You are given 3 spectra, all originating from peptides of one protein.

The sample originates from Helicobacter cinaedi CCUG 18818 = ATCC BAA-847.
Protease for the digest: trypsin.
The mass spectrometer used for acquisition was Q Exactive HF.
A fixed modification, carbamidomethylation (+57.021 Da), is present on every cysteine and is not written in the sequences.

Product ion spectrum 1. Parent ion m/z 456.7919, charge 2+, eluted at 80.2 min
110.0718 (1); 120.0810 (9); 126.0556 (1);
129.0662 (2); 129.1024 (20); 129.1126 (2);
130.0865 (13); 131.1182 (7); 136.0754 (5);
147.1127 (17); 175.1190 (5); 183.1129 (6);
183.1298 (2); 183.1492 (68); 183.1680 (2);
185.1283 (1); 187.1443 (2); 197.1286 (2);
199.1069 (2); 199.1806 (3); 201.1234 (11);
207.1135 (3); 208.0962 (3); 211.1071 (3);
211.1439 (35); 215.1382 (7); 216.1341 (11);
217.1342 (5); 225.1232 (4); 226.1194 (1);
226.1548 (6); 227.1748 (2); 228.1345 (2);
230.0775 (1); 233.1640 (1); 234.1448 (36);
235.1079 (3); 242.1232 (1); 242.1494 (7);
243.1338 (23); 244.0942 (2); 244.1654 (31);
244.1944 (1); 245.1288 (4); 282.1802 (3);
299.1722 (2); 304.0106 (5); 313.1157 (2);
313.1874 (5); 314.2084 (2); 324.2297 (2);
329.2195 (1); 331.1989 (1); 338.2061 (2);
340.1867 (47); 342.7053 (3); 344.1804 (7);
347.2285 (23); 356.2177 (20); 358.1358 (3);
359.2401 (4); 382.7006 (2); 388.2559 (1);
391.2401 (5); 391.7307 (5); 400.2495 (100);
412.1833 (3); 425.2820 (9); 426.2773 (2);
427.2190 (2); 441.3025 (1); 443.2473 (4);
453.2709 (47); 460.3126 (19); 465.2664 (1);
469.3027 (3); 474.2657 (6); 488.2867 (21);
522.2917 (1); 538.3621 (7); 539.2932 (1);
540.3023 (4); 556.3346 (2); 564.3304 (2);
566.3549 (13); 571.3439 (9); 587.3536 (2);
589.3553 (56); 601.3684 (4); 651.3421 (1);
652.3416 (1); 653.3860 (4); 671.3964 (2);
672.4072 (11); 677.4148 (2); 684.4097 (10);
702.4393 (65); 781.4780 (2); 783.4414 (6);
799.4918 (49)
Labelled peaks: {"147.1127": "y1", "234.1448": "y2", "347.2285": "y3", "460.3126": "y4", "589.3553": "y5", "702.4393": "y6", "799.4918": "y7", "400.2495": "y7++", "211.1439": "b2", "324.2297": "b3", "453.2709": "b4", "566.3549": "b5", "129.1024": "y1-H2O", "130.0865": "y1-NH3", "216.1341": "y2-H2O", "329.2195": "y3-H2O", "571.3439": "y5-H2O", "781.4780": "y7-H2O", "391.2401": "y7-H2O++", "183.1492": "a2", "538.3621": "a5", "183.1129": "internal IS-H2O", "199.1806": "internal II-CO", "201.1234": "internal IS", "215.1382": "internal LE-CO", "225.1232": "internal LE-H2O", "227.1748": "internal II", "243.1338": "internal LE", "314.2084": "internal IIS", "338.2061": "internal LEI-H2O", "340.1867": "internal PLE", "356.2177": "internal LEI", "443.2473": "internal EIIS", "469.3027": "internal LEII", "653.3860": "internal PLEIIS"}
Sequence: IPLEIISK
Est. probability: 0.99
Lower-ranked matches: -

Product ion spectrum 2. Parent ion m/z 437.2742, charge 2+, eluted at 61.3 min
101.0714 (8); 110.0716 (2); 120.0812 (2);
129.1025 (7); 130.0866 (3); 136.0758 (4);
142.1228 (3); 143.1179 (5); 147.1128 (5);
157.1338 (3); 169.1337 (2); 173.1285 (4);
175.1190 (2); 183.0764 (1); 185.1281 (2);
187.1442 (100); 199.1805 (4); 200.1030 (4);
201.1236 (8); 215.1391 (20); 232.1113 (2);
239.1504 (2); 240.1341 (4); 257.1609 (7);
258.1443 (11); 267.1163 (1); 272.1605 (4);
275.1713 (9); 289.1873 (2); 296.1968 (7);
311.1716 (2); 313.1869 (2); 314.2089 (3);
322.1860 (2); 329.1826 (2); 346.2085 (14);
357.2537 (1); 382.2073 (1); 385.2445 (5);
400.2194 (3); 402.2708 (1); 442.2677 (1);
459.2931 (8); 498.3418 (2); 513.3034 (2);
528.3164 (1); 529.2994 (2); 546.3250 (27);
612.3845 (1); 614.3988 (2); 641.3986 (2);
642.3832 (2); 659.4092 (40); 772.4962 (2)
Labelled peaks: {"147.1128": "y1", "275.1713": "y2", "346.2085": "y3", "459.2931": "y4", "546.3250": "y5", "659.4092": "y6", "772.4962": "y7", "215.1391": "b2", "129.1025": "y1-H2O", "130.0866": "y1-NH3", "257.1609": "y2-H2O", "258.1443": "y2-NH3", "329.1826": "y3-NH3", "442.2677": "y4-NH3", "528.3164": "y5-H2O", "529.2994": "y5-NH3", "641.3986": "y6-H2O", "642.3832": "y6-NH3", "187.1442": "a2", "157.1338": "internal LA-CO", "173.1285": "internal IS-CO", "185.1281": "internal LA", "200.1030": "internal AQ", "201.1236": "internal IS", "272.1605": "internal SLA", "296.1968": "internal LIS-H2O", "313.1869": "internal LAQ", "314.2089": "internal LIS", "385.2445": "internal ISLA", "400.2194": "internal SLAQ", "101.0714": "imm(Q)"}
Sequence: TLISLAQK
Est. probability: 0.99
Lower-ranked matches: -

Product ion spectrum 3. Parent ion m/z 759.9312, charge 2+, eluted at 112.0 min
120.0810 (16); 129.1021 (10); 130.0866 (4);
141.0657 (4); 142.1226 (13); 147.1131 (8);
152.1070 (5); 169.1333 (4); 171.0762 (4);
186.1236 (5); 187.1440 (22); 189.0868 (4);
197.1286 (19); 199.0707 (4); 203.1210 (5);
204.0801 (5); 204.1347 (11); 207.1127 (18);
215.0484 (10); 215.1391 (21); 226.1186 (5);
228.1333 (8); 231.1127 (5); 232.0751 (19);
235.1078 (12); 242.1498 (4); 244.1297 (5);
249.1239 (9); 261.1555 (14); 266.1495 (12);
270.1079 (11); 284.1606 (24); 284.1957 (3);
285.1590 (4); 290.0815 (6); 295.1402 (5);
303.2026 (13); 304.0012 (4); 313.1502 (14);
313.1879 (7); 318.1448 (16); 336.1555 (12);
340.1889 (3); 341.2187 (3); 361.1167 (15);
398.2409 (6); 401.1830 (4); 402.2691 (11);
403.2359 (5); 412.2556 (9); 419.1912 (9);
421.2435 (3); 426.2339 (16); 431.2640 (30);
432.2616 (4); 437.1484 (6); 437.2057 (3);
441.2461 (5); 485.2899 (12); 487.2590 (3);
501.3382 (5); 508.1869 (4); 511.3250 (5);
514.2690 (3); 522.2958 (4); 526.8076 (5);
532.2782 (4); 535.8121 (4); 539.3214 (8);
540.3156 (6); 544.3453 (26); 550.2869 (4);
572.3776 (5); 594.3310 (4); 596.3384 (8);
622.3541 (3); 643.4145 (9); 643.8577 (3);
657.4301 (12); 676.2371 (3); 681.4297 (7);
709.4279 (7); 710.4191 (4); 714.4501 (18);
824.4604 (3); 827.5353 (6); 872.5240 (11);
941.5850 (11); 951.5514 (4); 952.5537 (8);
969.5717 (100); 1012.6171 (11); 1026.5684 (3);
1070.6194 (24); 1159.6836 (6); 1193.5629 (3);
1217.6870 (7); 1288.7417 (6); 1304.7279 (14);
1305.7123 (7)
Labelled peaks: {"147.1131": "y1", "261.1555": "y2", "431.2640": "y4", "544.3453": "y5", "657.4301": "y6", "872.5240": "y8", "969.5717": "y9", "485.2899": "y9++", "1070.6194": "y10", "535.8121": "y10++", "1217.6870": "y11", "1304.7279": "y12", "215.1391": "b2", "550.2869": "b5", "129.1021": "y1-H2O", "130.0866": "y1-NH3", "244.1297": "y2-NH3", "952.5537": "y9-NH3", "526.8076": "y10-H2O++", "643.8577": "y12-H2O++", "197.1286": "b2-H2O", "284.1606": "b3-H2O", "532.2782": "b5-H2O", "187.1440": "a2", "522.2958": "a5", "171.0762": "internal TS-H2O", "189.0868": "internal TS", "207.1127": "internal SF-CO", "228.1333": "internal LN", "231.1127": "internal FT-H2O", "235.1078": "internal SF", "242.1498": "internal QI", "249.1239": "internal FT", "284.1957": "internal ILG", "295.1402": "internal PSQ-H2O", "313.1502": "internal PSQ", "318.1448": "internal TSF-H2O", "336.1555": "internal TSF", "398.2409": "internal LGLN", "412.2556": "internal QILG", "426.2339": "internal PSQI", "437.2057": "internal TSFT", "539.3214": "internal PSQIL", "596.3384": "internal PSQILG", "120.0810": "imm(F)"}
Sequence: LTSFTPSQILGLNK
Est. probability: 0.99
Lower-ranked matches: -
Probable co-eluting peptide: ACEFANIAAAVVVGK, 2+, precursor 760.40. Ions: y2 204.1347, b2 232.0751, y3 303.2026, b3 361.1167, y4 402.2691, y5 501.3382, b4 508.1869, y6 572.3776, y7 643.4145, y8 714.4501, y9 827.5353, y11 1012.6171, y12 1159.6836

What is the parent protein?
Amidohydrolase family protein (pyrC_1, A0AAI8QGR0).

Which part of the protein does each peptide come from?
TLISLAQK (68-75), IPLEIISK (336-343), LTSFTPSQILGLNK (344-357).

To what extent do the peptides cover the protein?
30/411 residues (7%).